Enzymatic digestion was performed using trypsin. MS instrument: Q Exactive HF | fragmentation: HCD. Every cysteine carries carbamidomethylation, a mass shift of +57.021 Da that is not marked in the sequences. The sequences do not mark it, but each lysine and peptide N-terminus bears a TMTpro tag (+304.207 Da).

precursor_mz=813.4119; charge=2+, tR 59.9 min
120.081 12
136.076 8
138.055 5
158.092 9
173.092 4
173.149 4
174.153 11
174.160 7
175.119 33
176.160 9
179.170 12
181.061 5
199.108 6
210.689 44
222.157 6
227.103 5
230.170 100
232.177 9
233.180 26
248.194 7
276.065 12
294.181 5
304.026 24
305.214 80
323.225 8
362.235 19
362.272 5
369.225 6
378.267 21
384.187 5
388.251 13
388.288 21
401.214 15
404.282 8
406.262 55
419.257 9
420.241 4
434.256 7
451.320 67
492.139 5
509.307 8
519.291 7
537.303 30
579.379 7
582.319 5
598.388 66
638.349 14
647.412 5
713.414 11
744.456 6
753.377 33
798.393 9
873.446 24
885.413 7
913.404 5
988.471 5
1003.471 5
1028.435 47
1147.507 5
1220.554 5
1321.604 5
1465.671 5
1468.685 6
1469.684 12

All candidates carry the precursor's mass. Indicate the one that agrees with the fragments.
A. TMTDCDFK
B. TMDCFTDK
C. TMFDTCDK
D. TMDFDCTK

A

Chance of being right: 99%
Interpreted peaks: 305.21 (cleaved tag); 451.32 (y1); 598.39 (y2); 406.26 (b1); 1028.44 (b6); 753.38 (b4); 537.30 (b2); 873.45 (y4); 378.27 (a1); 638.35 (b3); 120.08 (imm F); 713.41 (y3); 509.31 (a2); 519.29 (b2-H2O); 885.41 (a5); 492.14 (internal TDCD); 1220.55 (y7); 913.40 (b5); 988.47 (y5)